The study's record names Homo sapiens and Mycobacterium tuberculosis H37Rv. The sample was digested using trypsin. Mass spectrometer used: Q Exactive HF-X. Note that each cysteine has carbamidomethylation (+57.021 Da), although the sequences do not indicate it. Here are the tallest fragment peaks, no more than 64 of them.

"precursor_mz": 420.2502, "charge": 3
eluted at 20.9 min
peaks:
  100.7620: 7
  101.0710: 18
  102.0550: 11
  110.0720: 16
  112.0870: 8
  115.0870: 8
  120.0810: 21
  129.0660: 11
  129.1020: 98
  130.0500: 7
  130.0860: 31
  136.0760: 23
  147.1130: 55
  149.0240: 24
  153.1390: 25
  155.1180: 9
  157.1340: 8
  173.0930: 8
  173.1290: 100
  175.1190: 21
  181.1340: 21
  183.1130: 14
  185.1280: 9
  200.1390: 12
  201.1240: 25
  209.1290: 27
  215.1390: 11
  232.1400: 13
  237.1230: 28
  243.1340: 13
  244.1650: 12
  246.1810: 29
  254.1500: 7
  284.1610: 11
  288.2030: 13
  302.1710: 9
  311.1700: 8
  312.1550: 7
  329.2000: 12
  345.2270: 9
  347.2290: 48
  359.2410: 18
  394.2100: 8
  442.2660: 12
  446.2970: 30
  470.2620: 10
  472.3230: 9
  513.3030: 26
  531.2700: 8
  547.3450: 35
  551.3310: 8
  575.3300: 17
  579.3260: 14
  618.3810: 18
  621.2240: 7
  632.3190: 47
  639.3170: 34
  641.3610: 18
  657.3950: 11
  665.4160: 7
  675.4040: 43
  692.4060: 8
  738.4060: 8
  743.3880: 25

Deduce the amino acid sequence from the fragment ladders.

From precursor m/z 420.2502 and charge 3+, the neutral mass comes to 1257.729 Da.

y ions in order from the C-terminus, measured from water plus a proton (19.018):
y1 147.1130: +128.0952 = K
y2 246.1810: +99.0680 = V
y3 347.2290: +101.0480 = T
y4 446.2970: +99.0680 = V
y5 547.3450: +101.0480 = T
y6 618.3810: +71.0360 = A
y7 675.4040: +57.0230 = G
Beyond the last y ion, up to the whole peptide (MH+): 583.33 = a gap of unknown composition

In the b series, reading runs from the N-terminus and begins at a proton (1.007):
b2 200.1390: +199.1317 = a mass that would fit A + K
b4 442.2660: +242.1270 = a mass that would fit E + L/I, or K + N
b5 513.3030: +71.0370 = A
b? 641.3610: +128.0580 = a mass that would fit Q, or A + G

Joining the ladders at b 513.3030 and y 675.4040: 71.04 = A

So far the sequence reads [199.1317 Da][242.1270 Da]AAGATVTVK, with masses in place of the unread parts.

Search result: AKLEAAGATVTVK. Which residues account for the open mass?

Gap 199.1317 -> AK (199.132)
Gap 242.1270 -> LE (242.127)
Whole peptide: calculated 1257.729 Da, measured 1257.729.

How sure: 99%
Fragment matches: 102.0550: imm. E | 129.1020: y1-H2O | 130.0860: y1-NH3 | 147.1130: y1 | 183.1130: b2-NH3 | 200.1390: b2 | 215.1390: y4-NH3²⁺ | 246.1810: y2 | 284.1610: b6-NH3²⁺ | 302.1710: int TVT | 329.2000: y7-H2O²⁺ | 347.2290: y3 | 442.2660: b4 | 446.2970: y4 | 513.3030: b5 | 547.3450: y5 | 618.3810: y6 | 641.3610: b7 | 657.3950: y7-H2O | 675.4040: y7